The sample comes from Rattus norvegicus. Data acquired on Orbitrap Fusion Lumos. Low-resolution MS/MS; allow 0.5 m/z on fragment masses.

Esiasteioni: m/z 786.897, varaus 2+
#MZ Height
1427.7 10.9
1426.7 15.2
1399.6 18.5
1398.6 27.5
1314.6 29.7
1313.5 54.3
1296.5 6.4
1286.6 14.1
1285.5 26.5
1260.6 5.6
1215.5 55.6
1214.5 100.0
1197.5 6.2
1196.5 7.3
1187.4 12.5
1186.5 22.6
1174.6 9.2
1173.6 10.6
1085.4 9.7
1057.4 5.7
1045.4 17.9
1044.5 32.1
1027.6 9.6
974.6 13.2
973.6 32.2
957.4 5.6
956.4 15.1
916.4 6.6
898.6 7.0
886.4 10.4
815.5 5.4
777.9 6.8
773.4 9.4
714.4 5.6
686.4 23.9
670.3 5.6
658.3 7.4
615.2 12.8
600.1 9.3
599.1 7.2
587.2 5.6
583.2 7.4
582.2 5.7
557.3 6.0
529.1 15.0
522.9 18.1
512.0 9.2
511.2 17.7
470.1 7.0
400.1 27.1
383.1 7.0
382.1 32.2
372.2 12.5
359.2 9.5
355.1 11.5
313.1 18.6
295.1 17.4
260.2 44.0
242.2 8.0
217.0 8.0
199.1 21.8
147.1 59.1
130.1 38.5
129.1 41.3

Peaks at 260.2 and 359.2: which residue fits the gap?
Observed difference: 99.0. Matching residue: valine (V). Residue mass: 99.1.

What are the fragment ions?
y1 (147.1) | y2 (260.2) | y3 (359.2) | y6 (773.4) | y7 (886.4) | y8 (973.6) | y9 (1044.5) | y9 2+ (522.9) | y10 (1173.6) | y10 2+ (587.2) | y11 (1260.6) | b2 (199.1) | b3 (313.1) | b4 (400.1) | b5 (529.1) | b6 (600.1) | b9 (956.4) | b10 (1085.4) | b11 (1214.5) | b12 (1313.5) | b13 (1426.7) | y1-H2O (129.1) | y2-H2O (242.2) | y9-NH3 (1027.6) | b3-H2O (295.1) | b4-H2O (382.1) | b5-H2O (511.2) | b6-H2O (582.2) | b6-NH3 (583.2) | b7-NH3 (670.3) | b11-H2O (1196.5) | b12-NH3 (1296.5) | a4 (372.2) | a10 (1057.4) | a11 (1186.5) | a12 (1285.5) | a13 (1398.6) | precursor-H2O 2+ (777.9) | b9 13C (957.4) | y8 13C (974.6) | y9 13C (1045.4) | y10 13C (1174.6) | b11 13C (1215.5) | b12 13C (1314.6) | b13 13C (1427.7)

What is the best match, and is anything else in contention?
(pyro)-QSNSEASLREEVLK 99%

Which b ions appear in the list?
b2, b3, b4, b5, b6, b9, b10, b11, b12 and b13.

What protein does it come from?
Programmed cell death 6-interacting protein (Pdcd6ip, Q9QZA2), residues 646 to 659.

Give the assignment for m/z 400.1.
That peak, m/z 400.1, is b4: the first 4 residues (QSNS), charge 1+.

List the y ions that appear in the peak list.
y1, y2, y3, y6, y7, y8, y9, y10 and y11.